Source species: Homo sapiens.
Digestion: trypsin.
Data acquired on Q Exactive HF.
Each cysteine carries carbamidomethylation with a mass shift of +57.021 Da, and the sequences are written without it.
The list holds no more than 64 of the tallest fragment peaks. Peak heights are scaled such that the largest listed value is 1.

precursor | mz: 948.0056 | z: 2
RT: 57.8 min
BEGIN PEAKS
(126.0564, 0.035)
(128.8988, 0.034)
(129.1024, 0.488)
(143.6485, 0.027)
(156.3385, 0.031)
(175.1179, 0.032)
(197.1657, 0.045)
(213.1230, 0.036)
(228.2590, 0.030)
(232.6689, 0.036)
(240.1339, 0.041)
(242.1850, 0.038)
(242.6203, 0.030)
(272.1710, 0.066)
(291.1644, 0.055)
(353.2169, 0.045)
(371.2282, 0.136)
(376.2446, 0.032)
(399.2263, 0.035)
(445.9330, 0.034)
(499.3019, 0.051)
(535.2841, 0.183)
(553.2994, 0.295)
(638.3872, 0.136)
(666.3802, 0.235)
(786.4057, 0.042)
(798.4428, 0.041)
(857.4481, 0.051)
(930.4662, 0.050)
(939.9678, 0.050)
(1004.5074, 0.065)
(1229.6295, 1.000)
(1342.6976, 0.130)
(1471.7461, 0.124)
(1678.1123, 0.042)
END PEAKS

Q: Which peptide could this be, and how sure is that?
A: (-17.03)-QAIKELPQFATGENLPR [0.99]

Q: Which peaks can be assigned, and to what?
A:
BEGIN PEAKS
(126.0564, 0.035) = ?
(128.8988, 0.034) = ?
(129.1024, 0.488) = ?
(143.6485, 0.027) = ?
(156.3385, 0.031) = ?
(175.1179, 0.032) = y1
(197.1657, 0.045) = ?
(213.1230, 0.036) = ?
(228.2590, 0.030) = ?
(232.6689, 0.036) = ?
(240.1339, 0.041) = ?
(242.1850, 0.038) = internal IK
(242.6203, 0.030) = ?
(272.1710, 0.066) = y2
(291.1644, 0.055) = ?
(353.2169, 0.045) = internal IKE-H2O
(371.2282, 0.136) = internal IKE
(376.2446, 0.032) = ?
(399.2263, 0.035) = ?
(445.9330, 0.034) = ?
(499.3019, 0.051) = y4
(535.2841, 0.183) = b5-H2O
(553.2994, 0.295) = b5
(638.3872, 0.136) = a6
(666.3802, 0.235) = b6
(786.4057, 0.042) = y7
(798.4428, 0.041) = ?
(857.4481, 0.051) = y8
(930.4662, 0.050) = ?
(939.9678, 0.050) = ?
(1004.5074, 0.065) = y9
(1229.6295, 1.000) = y11
(1342.6976, 0.130) = y12
(1471.7461, 0.124) = y13
(1678.1123, 0.042) = ?
END PEAKS

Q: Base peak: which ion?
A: m/z 1229.6295 = y11; the last 11 residues (PQFATGENLPR), charge 1+.

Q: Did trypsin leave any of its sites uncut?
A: 1, after K4.

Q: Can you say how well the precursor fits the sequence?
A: +0.9 ppm, based on a calculated m/z of 948.0047.